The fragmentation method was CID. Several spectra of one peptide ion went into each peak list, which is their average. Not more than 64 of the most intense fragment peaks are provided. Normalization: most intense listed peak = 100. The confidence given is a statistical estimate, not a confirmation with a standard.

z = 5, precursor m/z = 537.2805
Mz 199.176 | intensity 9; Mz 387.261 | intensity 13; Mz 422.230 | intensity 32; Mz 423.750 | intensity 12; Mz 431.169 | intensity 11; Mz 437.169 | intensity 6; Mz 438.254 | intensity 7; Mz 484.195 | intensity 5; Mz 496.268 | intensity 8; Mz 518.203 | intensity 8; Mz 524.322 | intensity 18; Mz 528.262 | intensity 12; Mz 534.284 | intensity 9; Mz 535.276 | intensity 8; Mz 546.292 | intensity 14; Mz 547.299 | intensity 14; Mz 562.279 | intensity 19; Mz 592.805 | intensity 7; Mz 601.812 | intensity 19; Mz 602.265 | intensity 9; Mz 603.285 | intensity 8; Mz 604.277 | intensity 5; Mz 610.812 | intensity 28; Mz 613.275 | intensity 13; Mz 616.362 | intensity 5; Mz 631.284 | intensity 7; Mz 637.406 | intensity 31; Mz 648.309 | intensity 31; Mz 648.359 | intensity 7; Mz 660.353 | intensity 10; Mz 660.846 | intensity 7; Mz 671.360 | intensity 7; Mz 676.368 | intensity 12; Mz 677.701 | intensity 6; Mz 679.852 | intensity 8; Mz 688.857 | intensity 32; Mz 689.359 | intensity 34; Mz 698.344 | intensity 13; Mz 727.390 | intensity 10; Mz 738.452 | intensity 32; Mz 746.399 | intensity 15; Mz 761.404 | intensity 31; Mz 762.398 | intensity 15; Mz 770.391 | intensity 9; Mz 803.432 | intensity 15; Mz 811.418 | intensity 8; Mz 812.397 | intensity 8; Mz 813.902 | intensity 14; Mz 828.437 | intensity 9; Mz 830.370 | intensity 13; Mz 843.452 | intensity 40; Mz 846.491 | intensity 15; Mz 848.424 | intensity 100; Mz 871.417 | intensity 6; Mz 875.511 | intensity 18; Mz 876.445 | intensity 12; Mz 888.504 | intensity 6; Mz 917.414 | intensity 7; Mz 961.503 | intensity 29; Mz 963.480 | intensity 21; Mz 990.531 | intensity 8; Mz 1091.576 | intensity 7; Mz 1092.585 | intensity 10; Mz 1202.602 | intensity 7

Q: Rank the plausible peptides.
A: ILKDEQTLDSYGVETDHTIHLVR
Certainty: 99%

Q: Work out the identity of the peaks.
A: [(199.176, "a2"), (387.261, "y3"), (438.254, "y7 2+"), (524.322, "y4"), (546.292, "y9 2+"), (601.812, "y10-H2O 2+"), (610.812, "y10 2+"), (637.406, "y5"), (660.353, "y11 2+"), (660.846, "y11 2+ isotope"), (679.852, "y12-H2O 2+"), (688.857, "y12 2+"), (689.359, "y12 2+ isotope"), (727.390, "b6"), (738.452, "y6"), (770.391, "y13 2+"), (811.418, "b7-NH3"), (813.902, "y14 2+"), (828.437, "b7"), (871.417, "y15 2+"), (875.511, "y7"), (990.531, "y8"), (1091.576, "y9"), (1092.585, "y9 isotope"), (1202.602, "y10-H2O")]

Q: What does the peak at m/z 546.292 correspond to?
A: m/z 546.292 is labelled y9 2+, which refers to the last 9 residues (TDHTIHLVR), charge 2+.

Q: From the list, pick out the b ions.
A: b6 and b7.

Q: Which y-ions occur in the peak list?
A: y3, y4, y5, y6, y7, y8, y9, y10, y11, y12, y13, y14 and y15.